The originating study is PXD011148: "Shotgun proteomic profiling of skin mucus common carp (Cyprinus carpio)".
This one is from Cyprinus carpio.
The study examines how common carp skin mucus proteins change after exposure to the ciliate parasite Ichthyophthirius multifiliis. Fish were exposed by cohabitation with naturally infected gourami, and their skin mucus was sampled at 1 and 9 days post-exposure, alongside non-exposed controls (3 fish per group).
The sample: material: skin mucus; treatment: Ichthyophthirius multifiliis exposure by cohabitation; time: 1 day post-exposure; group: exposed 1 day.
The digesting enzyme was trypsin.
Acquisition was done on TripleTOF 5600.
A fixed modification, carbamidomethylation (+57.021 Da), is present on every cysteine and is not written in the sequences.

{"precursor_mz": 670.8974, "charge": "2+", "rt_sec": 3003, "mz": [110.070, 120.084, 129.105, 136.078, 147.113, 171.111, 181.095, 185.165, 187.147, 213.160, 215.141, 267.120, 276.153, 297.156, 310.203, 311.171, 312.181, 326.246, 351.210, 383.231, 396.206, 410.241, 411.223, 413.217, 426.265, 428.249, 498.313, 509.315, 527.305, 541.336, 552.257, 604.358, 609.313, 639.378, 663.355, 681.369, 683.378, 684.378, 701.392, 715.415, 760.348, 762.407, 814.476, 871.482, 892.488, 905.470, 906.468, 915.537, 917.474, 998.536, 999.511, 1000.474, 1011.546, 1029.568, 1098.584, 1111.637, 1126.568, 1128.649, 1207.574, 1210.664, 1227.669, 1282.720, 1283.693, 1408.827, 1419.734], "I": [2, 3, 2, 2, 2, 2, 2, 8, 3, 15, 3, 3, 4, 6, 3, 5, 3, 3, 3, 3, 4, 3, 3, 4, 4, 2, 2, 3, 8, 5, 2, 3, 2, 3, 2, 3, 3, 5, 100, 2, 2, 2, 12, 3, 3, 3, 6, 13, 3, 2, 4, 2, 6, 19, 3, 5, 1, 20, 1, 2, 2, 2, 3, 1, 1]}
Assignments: y7 at 701.392, y8 at 814.476, y10 at 1029.568, y11 at 1128.649, b2 at 213.160, b4 at 426.265, y7-H2O at 683.378, y10-H2O at 1011.546, y12-NH3 at 1210.664, a2 at 185.165, internal IG at 171.111, internal LPTA at 383.231, internal VNTL at 428.249
Putative peptide: LVVNTLPTASIGR (fairly confident)
PTMs: none
Elemental formula: C59H105N17O18
Calculated mass: 1339.7823 Da
Explained intensity: 54%
Protein match: Protein-glutamine gamma-glutamyltransferase K (LOC109061201, A0A8C1Y529)
Position in protein: 179-191
Taxon: Cyprinus carpio
Measured neutral mass: 1339.780 Da